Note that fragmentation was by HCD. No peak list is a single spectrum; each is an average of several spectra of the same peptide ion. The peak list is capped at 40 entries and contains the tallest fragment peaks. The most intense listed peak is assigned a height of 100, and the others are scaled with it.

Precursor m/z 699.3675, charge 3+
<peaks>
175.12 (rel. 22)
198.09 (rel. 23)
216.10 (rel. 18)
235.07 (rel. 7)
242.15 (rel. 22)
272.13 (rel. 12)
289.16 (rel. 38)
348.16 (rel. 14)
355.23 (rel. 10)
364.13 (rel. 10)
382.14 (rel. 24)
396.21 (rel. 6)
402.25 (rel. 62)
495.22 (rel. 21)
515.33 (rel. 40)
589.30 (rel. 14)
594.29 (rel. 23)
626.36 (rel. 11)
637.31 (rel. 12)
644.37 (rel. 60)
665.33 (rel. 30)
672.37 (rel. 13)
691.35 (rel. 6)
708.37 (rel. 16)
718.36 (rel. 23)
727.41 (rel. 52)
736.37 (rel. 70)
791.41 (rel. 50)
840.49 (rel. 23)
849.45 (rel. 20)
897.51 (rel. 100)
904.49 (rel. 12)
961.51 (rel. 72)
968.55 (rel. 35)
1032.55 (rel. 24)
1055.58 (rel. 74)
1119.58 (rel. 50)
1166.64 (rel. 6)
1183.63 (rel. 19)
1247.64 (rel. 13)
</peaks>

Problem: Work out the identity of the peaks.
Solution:
  897.51 y(8)-CH4SO+
  1055.58 y(10)-CH4SO+
  961.51 y(8)+
  736.37 b(7)+
  402.25 y(3)+
  644.37 y(5)+
  727.41 y(6)-CH4SO+
  1119.58 y(10)+
  791.41 y(6)+
  515.33 y(4)+
  289.16 y(2)+
  968.55 y(9)-CH4SO+
  665.33 b(6)+
  382.14 b(3)+
  1032.55 y(9)+
  840.49 y(7)-CH4SO+
  594.29 b(5)+
  198.09 int QS-H2O
  718.36 b(7)-H2O+
  175.12 y(1)+
  242.15 int IQ
  495.22 b(4)+
  849.45 b(8)+
  1183.63 y(11)-CH4SO+
  216.10 int QS
  708.37 a(7)+
  348.16 int SM[Oxidation]L
  672.37 b(7)-CH4SO+
  1247.64 y(11)+
  272.13 y(2)-NH3+
  904.49 y(7)+
  626.36 y(5)-H2O+
  364.13 b(3)-H2O+
  355.23 int LVAA
  235.07 int SM[Oxidation]
  396.21 y(6)++

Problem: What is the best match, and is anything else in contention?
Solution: FSM[Oxidation]LVAAIQSAGLM[Oxidation]EILNR
Confidence: secure

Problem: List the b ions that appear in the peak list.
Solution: b3, b4, b5, b6, b7 and b8.

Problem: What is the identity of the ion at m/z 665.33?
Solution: The peak at m/z 665.33 is b(6)+: the first 6 residues (FSMLVA), charge 1+.

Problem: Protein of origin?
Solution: Transforming growth factor-beta-induced protein ig-h3 (Tgfbi, P82198), residues 515 to 533.

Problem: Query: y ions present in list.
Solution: y1, y2, y3, y4, y5, y6, y7, y8, y9, y10 and y11.